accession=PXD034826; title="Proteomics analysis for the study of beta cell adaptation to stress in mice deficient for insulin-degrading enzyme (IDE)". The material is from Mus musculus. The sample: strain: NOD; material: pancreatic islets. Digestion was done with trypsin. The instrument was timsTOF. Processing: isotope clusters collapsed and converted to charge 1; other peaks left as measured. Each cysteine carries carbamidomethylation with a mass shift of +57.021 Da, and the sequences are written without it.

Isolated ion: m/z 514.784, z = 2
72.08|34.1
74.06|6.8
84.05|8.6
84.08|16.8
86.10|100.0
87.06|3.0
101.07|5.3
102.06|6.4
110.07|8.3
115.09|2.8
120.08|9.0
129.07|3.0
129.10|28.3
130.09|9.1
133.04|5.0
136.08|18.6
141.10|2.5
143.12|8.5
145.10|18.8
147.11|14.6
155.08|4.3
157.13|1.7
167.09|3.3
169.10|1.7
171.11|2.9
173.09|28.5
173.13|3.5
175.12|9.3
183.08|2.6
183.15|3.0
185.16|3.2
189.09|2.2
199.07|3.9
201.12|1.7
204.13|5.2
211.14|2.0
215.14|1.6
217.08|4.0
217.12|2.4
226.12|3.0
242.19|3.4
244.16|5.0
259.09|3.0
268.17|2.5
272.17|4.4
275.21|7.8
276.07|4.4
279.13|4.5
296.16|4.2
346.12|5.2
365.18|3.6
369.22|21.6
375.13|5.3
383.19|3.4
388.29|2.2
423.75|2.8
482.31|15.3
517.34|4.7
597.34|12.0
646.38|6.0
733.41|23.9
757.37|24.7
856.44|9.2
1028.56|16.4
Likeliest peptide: (-17.03)-QALSEEIKK [0.99]
Matched intensity: 48%
Bond coverage: 7 of 8
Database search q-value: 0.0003
Neutral mass: 1027.553 Da
Peak annotations: a1 84.05; imm(K-NH3) 84.08; imm(L/I) 86.10; imm(Q) 101.07; imm(E) 102.06; y1-H2O 129.10; y1-NH3 130.09; y1 147.11; a2 155.08; b2 183.08; a3 268.17; y2 275.21; b3-NH3 279.13; b3 296.16; internal SEE 346.12; b4-H2O 365.18; b4 383.19; y3 388.29; y7^2 423.75; y4 517.34; y5 646.38; y6 733.41; parent 1028.56